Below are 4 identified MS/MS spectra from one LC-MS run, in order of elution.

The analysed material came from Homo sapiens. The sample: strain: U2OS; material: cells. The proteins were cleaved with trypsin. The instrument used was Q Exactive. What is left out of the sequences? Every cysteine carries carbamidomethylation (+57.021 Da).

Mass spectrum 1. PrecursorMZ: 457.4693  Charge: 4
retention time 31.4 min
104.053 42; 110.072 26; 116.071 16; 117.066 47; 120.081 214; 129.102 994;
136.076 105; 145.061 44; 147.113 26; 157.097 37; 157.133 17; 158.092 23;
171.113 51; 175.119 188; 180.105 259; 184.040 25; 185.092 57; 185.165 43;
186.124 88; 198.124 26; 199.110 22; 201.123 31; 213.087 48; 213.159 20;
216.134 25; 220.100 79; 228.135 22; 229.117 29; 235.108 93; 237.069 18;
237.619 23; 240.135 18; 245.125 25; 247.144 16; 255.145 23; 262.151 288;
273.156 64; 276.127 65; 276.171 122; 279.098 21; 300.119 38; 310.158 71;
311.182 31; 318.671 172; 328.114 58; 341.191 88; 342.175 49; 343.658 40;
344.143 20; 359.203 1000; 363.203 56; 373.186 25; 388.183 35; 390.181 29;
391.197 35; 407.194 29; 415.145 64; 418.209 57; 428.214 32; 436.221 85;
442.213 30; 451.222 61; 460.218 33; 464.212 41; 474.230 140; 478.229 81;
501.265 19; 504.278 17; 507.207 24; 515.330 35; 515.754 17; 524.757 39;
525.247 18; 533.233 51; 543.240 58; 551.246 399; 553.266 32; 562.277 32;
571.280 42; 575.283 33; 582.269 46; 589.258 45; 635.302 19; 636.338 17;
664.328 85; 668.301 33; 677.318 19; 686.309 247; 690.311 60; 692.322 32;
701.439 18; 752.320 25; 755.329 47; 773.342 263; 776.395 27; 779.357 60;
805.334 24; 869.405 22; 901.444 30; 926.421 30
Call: SGKYDLDFKSPDDPSR
Match probability: 99%
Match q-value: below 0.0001 | Stretches of unproven order: S1-G2
Identified fragments:
117.066 a2
120.081 imm F
136.076 imm Y
145.061 b2
157.097 internal SP-CO
158.092 y1-NH3
175.119 y1
180.105 y3++
185.092 internal SP
186.124 internal GK
198.124 internal KS-H2O
201.123 internal DL-CO
213.087 internal PD
216.134 internal KS
229.117 internal DL
237.619 y4++
245.125 y2-NH3
255.145 b3-H2O
262.151 y2
273.156 b3
276.127 b5++
276.171 internal FK
279.098 internal YD
300.119 internal SPD
328.114 internal PDD
341.191 y3-H2O
342.175 y3-NH3
343.658 y6++
344.143 internal DLD
359.203 y3
363.203 internal FKS
390.181 b7++
391.197 internal DFK
407.194 internal KYD
415.145 internal SPDD
418.209 b4-H2O
428.214 internal KSPD
436.221 b4
442.213 y8-H2O++
451.222 y8++
464.212 internal GKYD
474.230 y4
478.229 internal DFKS
504.278 internal LDFK
507.207 internal YDLD
515.754 y9-H2O++
524.757 y9++
533.233 b5-H2O
551.246 b5
562.277 b10-H2O++
571.280 b10++
582.269 y10++
589.258 y5
636.338 a6
664.328 b6
668.301 y6-H2O
677.318 b12++
686.309 y6
755.329 y7-H2O
773.342 y7
779.357 b7
901.444 y8
926.421 b8

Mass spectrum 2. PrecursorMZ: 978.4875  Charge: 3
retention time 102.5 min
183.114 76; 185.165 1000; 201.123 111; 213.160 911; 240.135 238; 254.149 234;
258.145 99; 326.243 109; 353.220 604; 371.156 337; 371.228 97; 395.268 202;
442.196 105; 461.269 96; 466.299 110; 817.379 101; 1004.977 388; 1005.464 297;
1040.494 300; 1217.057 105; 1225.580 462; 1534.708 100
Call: VIISAPSADAPMFVMGVNHEKYDNSLK
Match probability: 90%
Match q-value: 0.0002 | Stretches of unproven order: V1-I2, S4-A5, P6-D9, P11-V14, M15-D23, N24-K27
Identified fragments:
183.114 internal IS-H2O
185.165 a2
201.123 internal IS
213.160 b2
240.135 internal EK-H2O
258.145 internal EK
326.243 b3
371.156 internal PSAD
395.268 b4-H2O
461.269 y4
466.299 b5-H2O
1004.977 y17++
1040.494 y18++
1217.057 y22-NH3++
1225.580 y22++
1534.708 y13

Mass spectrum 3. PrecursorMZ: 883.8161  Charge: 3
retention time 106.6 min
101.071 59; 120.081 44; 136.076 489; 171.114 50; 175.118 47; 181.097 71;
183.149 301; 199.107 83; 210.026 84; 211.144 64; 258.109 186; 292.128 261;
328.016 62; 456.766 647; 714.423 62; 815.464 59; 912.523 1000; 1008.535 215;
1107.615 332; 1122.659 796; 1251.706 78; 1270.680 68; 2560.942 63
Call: KLAQQYYLVYQEPIPTAQLVQR
Match probability: 90%
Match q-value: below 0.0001 | Stretches of unproven order: K1-V9, P13-I14, A17-Q21
Identified fragments:
101.071 imm Q
136.076 imm Y
171.114 internal PT-CO
175.118 y1
181.097 internal PT-H2O
183.149 internal PI-CO
199.107 internal PT
211.144 internal PI
258.109 internal QE
292.128 internal QY
456.766 y8++
714.423 y6
815.464 y7
912.523 y8
1107.615 b9
1122.659 y10
1251.706 y11
1270.680 b10

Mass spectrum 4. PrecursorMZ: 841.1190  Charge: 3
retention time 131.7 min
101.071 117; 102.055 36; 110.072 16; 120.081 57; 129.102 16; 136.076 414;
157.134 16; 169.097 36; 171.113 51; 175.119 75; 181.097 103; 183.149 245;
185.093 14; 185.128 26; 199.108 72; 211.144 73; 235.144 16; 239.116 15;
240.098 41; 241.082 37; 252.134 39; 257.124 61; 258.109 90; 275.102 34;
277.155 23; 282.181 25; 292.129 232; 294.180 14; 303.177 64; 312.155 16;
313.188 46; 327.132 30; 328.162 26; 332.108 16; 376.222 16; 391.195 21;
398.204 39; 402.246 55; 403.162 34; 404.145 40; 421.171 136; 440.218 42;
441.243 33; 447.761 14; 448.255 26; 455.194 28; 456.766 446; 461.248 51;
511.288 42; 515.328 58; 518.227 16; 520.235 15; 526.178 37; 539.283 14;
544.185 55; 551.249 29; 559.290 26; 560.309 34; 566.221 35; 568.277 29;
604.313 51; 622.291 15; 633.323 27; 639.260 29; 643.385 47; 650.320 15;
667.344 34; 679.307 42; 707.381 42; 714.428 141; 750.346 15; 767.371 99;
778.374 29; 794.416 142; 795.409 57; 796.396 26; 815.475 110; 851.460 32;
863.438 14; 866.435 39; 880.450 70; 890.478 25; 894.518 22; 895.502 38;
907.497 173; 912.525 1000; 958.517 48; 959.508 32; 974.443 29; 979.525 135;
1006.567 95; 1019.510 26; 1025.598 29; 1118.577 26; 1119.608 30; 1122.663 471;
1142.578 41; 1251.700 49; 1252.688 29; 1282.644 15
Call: LAQQYYLVYQEPIPTAQLVQR
Match probability: 99%
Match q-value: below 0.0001 | Stretches of unproven order: L1-A2
Identified fragments:
101.071 imm Q
102.055 imm E
136.076 imm Y
157.134 a2
171.113 internal PT-CO
175.119 y1
181.097 internal PT-H2O
183.149 internal PI-CO
185.128 b2
199.108 internal PT
211.144 internal PI
240.098 internal QE-H2O
257.124 internal QQ
258.109 internal QE
277.155 internal YL
292.129 internal QY
303.177 y2
313.188 b3
327.132 internal YY
328.162 internal AQQ
376.222 internal YLV
391.195 internal VYQ
398.204 internal PTAQ
402.246 y3
403.162 internal YQE-H2O
421.171 internal YQE
440.218 internal YYL
441.243 b4
447.761 y8-H2O++
448.255 y8-NH3++
455.194 internal QYY
456.766 y8++
511.288 internal PTAQL
515.328 y4
518.227 internal YQEP
539.283 internal YYLV
568.277 internal QYYL
604.313 b5
643.385 y5
714.428 y6
750.346 b6-NH3
767.371 b6
815.475 y7
863.438 b7-NH3
880.450 b7
894.518 y8-H2O
895.502 y8-NH3
912.525 y8
959.508 y16++
979.525 b8
1025.598 y9
1122.663 y10
1142.578 b9
1251.700 y11